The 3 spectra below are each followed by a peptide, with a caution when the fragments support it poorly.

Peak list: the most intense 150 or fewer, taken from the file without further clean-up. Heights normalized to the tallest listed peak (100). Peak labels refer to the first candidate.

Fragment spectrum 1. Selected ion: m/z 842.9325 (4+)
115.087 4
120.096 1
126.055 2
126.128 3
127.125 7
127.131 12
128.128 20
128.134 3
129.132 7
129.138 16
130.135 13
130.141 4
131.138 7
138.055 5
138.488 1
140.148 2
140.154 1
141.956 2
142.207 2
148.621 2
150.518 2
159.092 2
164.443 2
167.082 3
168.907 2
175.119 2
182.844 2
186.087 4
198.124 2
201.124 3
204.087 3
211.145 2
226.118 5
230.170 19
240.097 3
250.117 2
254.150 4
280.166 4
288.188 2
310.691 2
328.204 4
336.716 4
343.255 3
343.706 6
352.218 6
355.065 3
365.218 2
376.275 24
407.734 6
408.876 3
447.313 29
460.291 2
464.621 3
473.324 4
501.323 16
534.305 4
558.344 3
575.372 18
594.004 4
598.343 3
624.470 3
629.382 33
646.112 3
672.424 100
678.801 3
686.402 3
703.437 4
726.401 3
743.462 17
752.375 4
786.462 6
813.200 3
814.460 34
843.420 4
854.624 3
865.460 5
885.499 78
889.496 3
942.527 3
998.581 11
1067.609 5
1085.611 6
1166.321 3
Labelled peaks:
y1	376.275
y2	447.313
y3	575.372
y3^2	288.188
y4	672.424
y4^2	336.716
y5	743.462
b1	343.255
b3	501.323
b4	629.382
b5	686.402
b6	814.460
b7	885.499
b8	998.581
b9	1085.611
y3-17	558.344
y4-17^2	328.204
b9-18	1067.609
a3	473.324
a6	786.462
int QG	186.087
int PQ-28	198.124
int IS	201.124
int PL	211.145
int PQ	226.118
tag ion	230.170
reporter	126.128
reporter	127.125
reporter	127.131
reporter	128.128
reporter	128.134
reporter	129.132
reporter	129.138
reporter	130.135
reporter	130.141
reporter	131.138
Peptide: [TMT6plex]-LSAQGQAISVVGSLSSM[Oxidation]S[Phospho]PLEEEAPQAK[TMT6plex]
Confidence: 50%
Could also be: [TMT6plex]-LSAQGQAISVVGS[Phospho]LSSM[Oxidation]SPLEEEAPQAK[TMT6plex] - 10%; [TMT6plex]-LSAQGQAISVVGSLS[Phospho]SM[Oxidation]SPLEEEAPQAK[TMT6plex] - 10%; [TMT6plex]-LSAQGQAISVVGSLSS[Phospho]M[Oxidation]SPLEEEAPQAK[TMT6plex] - 10%

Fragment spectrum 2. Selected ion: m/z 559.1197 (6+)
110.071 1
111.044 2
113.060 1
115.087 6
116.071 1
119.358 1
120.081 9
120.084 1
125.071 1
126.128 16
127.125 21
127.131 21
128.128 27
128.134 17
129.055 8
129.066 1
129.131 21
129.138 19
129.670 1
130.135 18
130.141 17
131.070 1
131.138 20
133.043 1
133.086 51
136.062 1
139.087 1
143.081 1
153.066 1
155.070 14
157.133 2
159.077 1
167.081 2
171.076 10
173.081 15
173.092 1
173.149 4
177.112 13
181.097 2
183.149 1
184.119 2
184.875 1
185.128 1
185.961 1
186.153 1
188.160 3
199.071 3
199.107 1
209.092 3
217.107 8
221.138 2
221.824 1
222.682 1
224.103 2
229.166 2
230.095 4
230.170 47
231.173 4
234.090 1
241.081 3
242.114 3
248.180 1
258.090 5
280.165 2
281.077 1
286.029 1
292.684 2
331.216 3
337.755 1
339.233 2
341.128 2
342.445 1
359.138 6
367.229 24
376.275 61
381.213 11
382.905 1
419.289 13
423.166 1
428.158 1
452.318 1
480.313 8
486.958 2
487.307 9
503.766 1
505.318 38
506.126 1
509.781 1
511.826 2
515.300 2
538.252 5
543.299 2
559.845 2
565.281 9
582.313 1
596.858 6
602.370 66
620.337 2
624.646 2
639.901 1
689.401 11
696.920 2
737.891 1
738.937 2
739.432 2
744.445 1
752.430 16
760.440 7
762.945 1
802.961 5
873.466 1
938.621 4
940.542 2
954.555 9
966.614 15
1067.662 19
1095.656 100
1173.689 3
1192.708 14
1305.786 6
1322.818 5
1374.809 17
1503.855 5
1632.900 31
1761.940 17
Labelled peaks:
y1	376.275
y2	505.318
y3	602.370
y4	689.401
y5	760.440
b1	367.229
b1^2	184.119
b2	480.313
b3^2	419.289
b4	966.614
b5	1095.656
b6	1192.708
b6^2	596.858
b7	1305.786
y2-18	487.307
y3-18^2	292.684
b8-98	1374.809
b9-98	1503.855
b9-98^2	752.430
b10-98	1632.900
b11-98	1761.940
a1	339.233
a2	452.318
a4	938.621
a5	1067.662
int AI-28	157.133
int AS	159.077
int TA	173.092
int AI	185.128
int PC[Carbamidomethyl]-28	230.095
int PC[Carbamidomethyl]	258.090
int PC[Carbamidomethyl]T-18	341.128
int PC[Carbamidomethyl]T	359.138
imm(H)	110.071
imm(C(cam))	133.043
tag ion	230.170
reporter	126.128
reporter	127.125
reporter	127.131
reporter	128.128
reporter	128.134
reporter	129.131
reporter	129.138
reporter	130.135
reporter	130.141
reporter	131.138
tag ion+i	231.173
Peptide: [TMT6plex]-HIK[TMT6plex]EEPLS[Phospho]EEEPC[Carbamidomethyl]TSTAIASPEK[TMT6plex]
Confidence: 98%
Organism: Homo sapiens

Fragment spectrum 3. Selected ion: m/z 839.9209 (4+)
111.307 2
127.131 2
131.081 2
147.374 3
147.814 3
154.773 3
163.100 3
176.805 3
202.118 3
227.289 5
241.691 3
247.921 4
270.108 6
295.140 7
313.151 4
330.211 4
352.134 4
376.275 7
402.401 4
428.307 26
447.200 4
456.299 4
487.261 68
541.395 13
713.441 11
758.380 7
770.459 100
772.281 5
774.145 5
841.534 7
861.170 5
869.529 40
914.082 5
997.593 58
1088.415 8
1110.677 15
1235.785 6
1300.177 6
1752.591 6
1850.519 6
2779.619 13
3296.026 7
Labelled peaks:
y5	487.261
b2	428.307
b3	541.395
b5	713.441
b6	770.459
b7	869.529
b8	997.593
b9	1110.677
y8-98	758.380
a7	841.534
int PGD	270.108
int TPGG	313.151
reporter	127.131
Peptide: [TMT6plex]-VVLGDGVQLPPGDYSTTPGGTLFSTT[Phospho]PGGTR
Confidence: 40%
Could also be: [TMT6plex]-VVLGDGVQLPPGDYSTTPGGTLFS[Phospho]TTPGGTR - 25%; [TMT6plex]-VVLGDGVQLPPGDYSTTPGGTLFST[Phospho]TPGGTR - 15%; [TMT6plex]-VVLGDGVQLPPGDYSTT[Phospho]PGGTLFSTTPGGTR - 5%

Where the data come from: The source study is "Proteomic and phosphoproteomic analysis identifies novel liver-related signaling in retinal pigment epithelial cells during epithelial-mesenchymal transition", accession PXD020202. The sample was taken from Homo sapiens. Recorded for this sample: strain: hiPSC-derived retinal pigment epithelium (from IMR-90 fibroblast iPSCs); material: cells. Digestion was done with trypsin. Spectrometer: Q Exactive. Note that fragments of known charge are reported as if singly charged.